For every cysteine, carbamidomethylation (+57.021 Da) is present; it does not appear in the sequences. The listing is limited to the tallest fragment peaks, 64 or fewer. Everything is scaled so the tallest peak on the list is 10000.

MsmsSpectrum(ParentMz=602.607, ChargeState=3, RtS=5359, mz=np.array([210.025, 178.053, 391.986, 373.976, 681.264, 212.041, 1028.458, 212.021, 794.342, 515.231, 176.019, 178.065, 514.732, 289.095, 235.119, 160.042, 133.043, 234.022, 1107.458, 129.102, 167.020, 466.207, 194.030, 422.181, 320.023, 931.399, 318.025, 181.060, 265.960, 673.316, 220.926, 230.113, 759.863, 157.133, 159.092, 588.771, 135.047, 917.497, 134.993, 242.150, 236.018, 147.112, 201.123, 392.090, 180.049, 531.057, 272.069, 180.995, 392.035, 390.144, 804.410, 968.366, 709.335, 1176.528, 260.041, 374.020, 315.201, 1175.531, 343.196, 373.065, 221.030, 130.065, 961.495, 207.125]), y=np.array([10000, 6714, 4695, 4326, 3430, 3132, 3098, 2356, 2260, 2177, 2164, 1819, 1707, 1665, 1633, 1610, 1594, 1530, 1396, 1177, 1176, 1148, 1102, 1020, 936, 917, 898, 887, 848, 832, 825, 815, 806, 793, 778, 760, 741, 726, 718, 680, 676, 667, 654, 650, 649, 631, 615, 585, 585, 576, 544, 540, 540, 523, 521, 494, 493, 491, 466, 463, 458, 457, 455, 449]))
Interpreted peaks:
422.181,y3+ +CSR
681.264,y6+ +SGD
794.342,y7+ +I
931.399,y8+ +H
466.207,y8++
1028.458,y9+ +P
514.732,y9++
1175.531,y10+ +F
673.316,y12++ +GL
289.095,b2+ +CQ
390.144,b3+ +T
272.069,b2-NH3+
133.043,a1+
230.113,TAG internal
242.150,AGL internal
343.196,TAGL internal
515.231,y9++ M+1
1176.528,y10+ M+1
Peptide call: CQTAGLFPHISGDCSR (prob. 99%)
Modified residues: only the fixed ones
Elemental formula: C74H116N24O25S2
Theoretical neutral mass: 1804.7985 Da
Explained intensity: 27%
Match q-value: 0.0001
Residues the ladder does not order: C1-Q2, G5-L6, S11-D13, C14-R16

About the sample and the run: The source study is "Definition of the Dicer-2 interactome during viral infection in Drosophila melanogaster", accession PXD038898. The sample comes from Drosophila melanogaster. Experimental condition: material: whole adult flies; extract: anti-GFP immunoprecipitate. Digestion was done with trypsin. Instrument for these spectra: Q Exactive.